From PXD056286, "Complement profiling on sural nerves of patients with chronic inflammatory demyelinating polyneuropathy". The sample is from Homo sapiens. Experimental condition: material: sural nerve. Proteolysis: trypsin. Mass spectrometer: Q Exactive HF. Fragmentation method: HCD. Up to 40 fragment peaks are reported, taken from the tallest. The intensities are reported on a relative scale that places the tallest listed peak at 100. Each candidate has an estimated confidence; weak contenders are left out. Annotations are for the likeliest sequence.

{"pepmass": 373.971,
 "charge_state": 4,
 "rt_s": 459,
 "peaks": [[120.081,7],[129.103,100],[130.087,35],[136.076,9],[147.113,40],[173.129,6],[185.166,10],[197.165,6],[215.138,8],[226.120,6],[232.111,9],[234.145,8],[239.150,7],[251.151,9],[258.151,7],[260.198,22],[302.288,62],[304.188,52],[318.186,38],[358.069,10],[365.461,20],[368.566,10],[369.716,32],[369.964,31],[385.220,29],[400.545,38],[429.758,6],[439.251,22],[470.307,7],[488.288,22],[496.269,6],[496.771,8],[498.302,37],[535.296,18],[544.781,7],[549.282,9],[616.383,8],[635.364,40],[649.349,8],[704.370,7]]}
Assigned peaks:
- y1, 147.113
- y2, 260.198
- y5, 616.383
- y7^2+, 429.758
- b3, 385.220
- b4, 498.302
- b5, 635.364
- b5^2+, 318.186
- b7^2+, 439.251
- b8^2+, 496.269
- y1-H2O, 129.103
- y1-NH3, 130.087
- b2-NH3, 239.150
- b9-NH3^2+, 544.781
- a4, 470.307
- p-NH3^4+, 369.716
- int. IH, 251.151
- p-NH3^4+ 13C, 369.964
Match: VREIHLENNKLK (99%)
PTMs: none; Molecular formula: C65H113N21O19; Intensity explained: 58%; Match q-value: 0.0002; Protein: Asporin (ASPN, Q9BXN1); Protein positions: 291-302; Stretches of unproven order: V1-E3, L6-E7, N9-K10